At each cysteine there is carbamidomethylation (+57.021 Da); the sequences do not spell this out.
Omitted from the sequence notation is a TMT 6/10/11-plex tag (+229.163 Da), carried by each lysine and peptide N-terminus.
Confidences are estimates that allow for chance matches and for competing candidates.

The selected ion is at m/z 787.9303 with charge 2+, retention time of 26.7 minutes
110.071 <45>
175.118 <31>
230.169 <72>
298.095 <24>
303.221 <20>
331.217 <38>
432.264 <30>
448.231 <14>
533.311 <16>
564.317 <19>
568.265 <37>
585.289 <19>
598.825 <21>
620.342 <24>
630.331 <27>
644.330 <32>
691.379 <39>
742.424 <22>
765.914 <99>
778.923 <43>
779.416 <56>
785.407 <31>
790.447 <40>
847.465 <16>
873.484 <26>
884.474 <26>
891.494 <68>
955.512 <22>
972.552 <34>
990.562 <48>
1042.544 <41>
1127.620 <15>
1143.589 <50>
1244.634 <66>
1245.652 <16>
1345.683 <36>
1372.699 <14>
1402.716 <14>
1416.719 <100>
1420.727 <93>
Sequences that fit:
- TTTSAVTVHCLR (confidence 99%)
Modifications: only the fixed ones
Chemical formula: C63[13C]4H116N19[15N]O21S
Precursor mass error: +0.7 ppm
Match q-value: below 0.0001
Order not fixed by the main ion series: none
Identified fragments: 110.071 (immonium H) | 175.118 (y(1)) | 230.169 (tag ion) | 298.095 (int HC) | 303.221 (a(1)) | 331.217 (b(1)) | 432.264 (b(2)) | 448.231 (y(3)) | 533.311 (b(3)) | 564.317 (b(9)++) | 568.265 (y(4)-NH3) | 585.289 (y(4)) | 620.342 (b(4)) | 644.330 (b(10)++) | 691.379 (b(5)) | 778.923 (parent-H2O++) | 779.416 (parent-NH3++) | 785.407 (y(6)) | 790.447 (b(6)) | 873.484 (b(7)-H2O) | 884.474 (y(7)) | 891.494 (b(7)) | 955.512 (y(8)) | 972.552 (b(8)-H2O) | 990.562 (b(8)) | 1042.544 (y(9)) | 1127.620 (b(9)) | 1143.589 (y(10)) | 1244.634 (y(11))

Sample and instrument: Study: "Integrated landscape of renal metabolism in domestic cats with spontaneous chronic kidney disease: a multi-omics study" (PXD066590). Derived from Felis catus. Sample conditions: material: kidney cortex. Enzyme used for proteolysis: trypsin. Analysis was carried out on Orbitrap Fusion Lumos.